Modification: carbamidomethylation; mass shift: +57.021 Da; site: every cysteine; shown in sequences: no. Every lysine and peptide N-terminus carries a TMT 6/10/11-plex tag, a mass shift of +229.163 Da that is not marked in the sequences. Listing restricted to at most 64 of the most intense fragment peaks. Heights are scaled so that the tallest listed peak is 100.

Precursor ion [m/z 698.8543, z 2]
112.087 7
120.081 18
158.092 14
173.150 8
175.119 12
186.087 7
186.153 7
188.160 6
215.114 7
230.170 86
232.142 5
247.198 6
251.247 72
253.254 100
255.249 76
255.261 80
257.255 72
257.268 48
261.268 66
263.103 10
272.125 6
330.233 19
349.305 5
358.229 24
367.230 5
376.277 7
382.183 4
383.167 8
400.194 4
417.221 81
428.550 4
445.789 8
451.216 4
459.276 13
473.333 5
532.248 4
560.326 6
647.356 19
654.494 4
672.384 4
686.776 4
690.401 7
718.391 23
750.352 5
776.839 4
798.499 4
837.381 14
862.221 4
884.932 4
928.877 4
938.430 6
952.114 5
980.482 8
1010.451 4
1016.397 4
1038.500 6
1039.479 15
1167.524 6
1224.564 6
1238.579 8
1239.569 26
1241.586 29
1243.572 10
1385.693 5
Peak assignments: imm(R-17) (112.09); imm(F) (120.08); y1-17 (158.09); y1 (175.12); y2-17 (215.11); whole tag (230.17); y2 (232.14); a1 (330.23); b1 (358.23); y4-17 (400.19); y4 (417.22); b2 (459.28); y5 (532.25); b3 (560.33); b4 (647.36); a5 (690.40); b5 (718.39); y7 (750.35); y8 (837.38); y9 (938.43); b7 (980.48); y10 (1039.48)
Match: QTTSAFDGQGR
Posterior probability: 0.99
Chemical formula: C55[13C]4H94N17[15N]O21 | Calculated mass: 1395.6945 Da | Precursor error: -0.4 ppm | Matched intensity: 35% | Protein match: Hemicentin (MGAL_10B047027, A0A8B6FU41) | Organism: Mytilus galloprovincialis | Neutral mass: 1395.694 Da | Cleavage: one end was not made by the enzyme

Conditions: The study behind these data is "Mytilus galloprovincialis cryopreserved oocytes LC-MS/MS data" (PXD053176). Species: Mytilus galloprovincialis. Conditions of this sample: material: oocytes; multiplexed conditions: seawater control, DMSO 1.5 M, ethylene glycol 1.5 M, each cryoprotectant with flash freezing or monitored slow freezing; fraction: 3. Digestion was done with trypsin. The data come from LTQ Orbitrap Elite.